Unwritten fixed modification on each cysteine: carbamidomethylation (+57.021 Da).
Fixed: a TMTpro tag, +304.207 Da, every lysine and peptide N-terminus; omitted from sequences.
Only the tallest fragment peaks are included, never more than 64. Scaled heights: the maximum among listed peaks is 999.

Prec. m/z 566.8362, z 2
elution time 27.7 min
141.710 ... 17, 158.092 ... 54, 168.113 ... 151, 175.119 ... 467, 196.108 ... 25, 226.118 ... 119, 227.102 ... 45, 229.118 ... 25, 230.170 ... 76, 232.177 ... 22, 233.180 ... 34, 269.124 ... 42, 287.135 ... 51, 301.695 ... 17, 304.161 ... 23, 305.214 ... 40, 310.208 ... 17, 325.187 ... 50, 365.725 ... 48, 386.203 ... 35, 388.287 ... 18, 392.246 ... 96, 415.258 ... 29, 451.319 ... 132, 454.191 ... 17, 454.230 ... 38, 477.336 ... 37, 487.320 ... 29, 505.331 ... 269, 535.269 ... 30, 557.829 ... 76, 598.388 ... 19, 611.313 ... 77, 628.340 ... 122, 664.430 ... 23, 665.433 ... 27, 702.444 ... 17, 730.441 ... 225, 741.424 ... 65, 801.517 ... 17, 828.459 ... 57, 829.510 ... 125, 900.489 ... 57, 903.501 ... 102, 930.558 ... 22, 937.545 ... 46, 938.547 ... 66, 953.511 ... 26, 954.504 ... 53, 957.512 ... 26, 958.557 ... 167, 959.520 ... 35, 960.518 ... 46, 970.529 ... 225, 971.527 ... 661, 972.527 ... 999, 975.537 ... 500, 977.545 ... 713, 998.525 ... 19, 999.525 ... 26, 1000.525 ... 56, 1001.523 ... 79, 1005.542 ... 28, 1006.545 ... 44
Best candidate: SLPQVER [very strong]
Elemental formula: C43[13C]7H86N12[15N]2O15
Calculated monoisotopic mass: 1131.6573 Da
Mass error: +0.5 ppm
From protein: WD repeat-containing protein 1 (Wdr1, O88342)
Protein's organism: Mus musculus
Residues the ladder does not order: P3-Q4
Labelled peaks: 175.119 is y1; 304.161 is y2; 628.340 is y5; 741.424 is y6; 392.246 is b1; 505.331 is b2; 730.441 is b4; 829.510 is b5; 958.557 is b6; 158.092 is y1-NH3; 287.135 is y2-NH3; 386.203 is y3-NH3; 611.313 is y5-NH3; 487.320 is b2-H2O; 477.336 is a2; 702.444 is a4; 801.517 is a5; 930.558 is a6; 557.829 is precursor-H2O(2+); 325.187 is internal-PQV; 454.230 is internal-PQVE; 305.214 is whole tag

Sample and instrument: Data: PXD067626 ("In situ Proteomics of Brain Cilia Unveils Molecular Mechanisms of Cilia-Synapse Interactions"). The sample was obtained from Mus musculus. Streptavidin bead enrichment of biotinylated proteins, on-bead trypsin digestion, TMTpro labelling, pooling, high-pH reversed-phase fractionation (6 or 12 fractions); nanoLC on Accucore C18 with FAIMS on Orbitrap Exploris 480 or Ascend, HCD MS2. Recorded for this sample: extract: streptavidin-enriched biotinylated proteins; fraction: fraction 4. Proteolysis was carried out with trypsin. Peptides were fragmented with HCD.